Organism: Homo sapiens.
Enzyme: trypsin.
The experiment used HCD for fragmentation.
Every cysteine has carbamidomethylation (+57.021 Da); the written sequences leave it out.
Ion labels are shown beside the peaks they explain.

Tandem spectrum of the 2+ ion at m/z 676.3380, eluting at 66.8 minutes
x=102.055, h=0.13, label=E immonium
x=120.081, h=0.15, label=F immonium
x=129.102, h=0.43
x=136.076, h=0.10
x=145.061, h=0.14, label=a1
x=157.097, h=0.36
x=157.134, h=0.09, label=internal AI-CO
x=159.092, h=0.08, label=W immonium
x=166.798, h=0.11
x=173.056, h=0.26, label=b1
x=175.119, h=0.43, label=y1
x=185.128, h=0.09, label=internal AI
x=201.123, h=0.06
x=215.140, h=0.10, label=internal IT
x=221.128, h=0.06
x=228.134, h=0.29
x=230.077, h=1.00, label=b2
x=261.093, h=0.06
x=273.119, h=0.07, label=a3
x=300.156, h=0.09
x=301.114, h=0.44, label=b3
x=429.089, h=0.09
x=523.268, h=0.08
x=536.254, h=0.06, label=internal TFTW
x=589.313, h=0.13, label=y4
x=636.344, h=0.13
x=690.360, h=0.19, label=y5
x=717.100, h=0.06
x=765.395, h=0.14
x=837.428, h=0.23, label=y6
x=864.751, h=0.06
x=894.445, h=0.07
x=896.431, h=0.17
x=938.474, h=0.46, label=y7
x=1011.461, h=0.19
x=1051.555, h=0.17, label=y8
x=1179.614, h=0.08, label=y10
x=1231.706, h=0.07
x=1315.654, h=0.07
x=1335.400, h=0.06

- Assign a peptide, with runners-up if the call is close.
  [Carbamyl]-EGAITFTWVER
Confidence in the match: 99%

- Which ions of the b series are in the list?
  b1, b2 and b3.

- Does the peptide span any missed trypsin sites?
  There are none.

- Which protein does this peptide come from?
  Signal transducer and activator of transcription 1-alpha/beta (STAT1, P42224), residues 609 to 619.

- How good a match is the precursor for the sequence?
  The calculated value is m/z 676.3357, and the resulting error is +3.4 ppm.